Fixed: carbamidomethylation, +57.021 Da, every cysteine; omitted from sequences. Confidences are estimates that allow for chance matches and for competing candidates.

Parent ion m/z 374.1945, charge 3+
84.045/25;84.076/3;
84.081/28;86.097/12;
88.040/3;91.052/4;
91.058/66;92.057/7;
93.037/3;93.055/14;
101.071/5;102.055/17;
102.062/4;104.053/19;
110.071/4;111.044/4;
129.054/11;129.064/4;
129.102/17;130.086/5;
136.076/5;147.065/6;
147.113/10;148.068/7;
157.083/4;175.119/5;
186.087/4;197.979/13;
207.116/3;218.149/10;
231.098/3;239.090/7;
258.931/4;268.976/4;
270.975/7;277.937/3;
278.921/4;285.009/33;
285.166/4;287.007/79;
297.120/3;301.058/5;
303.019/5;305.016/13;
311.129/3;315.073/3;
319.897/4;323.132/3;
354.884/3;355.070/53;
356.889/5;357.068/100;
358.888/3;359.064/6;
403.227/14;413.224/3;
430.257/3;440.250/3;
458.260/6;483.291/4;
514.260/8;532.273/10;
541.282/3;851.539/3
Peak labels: 147.11 y1 | 218.15 y2 | 403.23 y4 | 532.27 y5 | 458.26 b4 | 129.10 y1-H2O | 130.09 y1-NH3 | 514.26 y5-H2O | 440.25 b4-H2O | 84.05 immonium E-H2O | 84.08 immonium K-NH3 | 101.07 immonium Q | 102.06 immonium E | 104.05 immonium M
Match: KVTEMEGQAK, 90%
Error: +2.0 ppm | Precursor neutral mass: 1119.562 Da

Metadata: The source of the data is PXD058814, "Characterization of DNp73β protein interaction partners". The sample comes from Homo sapiens. Conditions of this sample: strain: Saos-2; material: cells; extract: co-immunoprecipitate. Protease: trypsin. Run on Q Exactive HF, fragmented with HCD.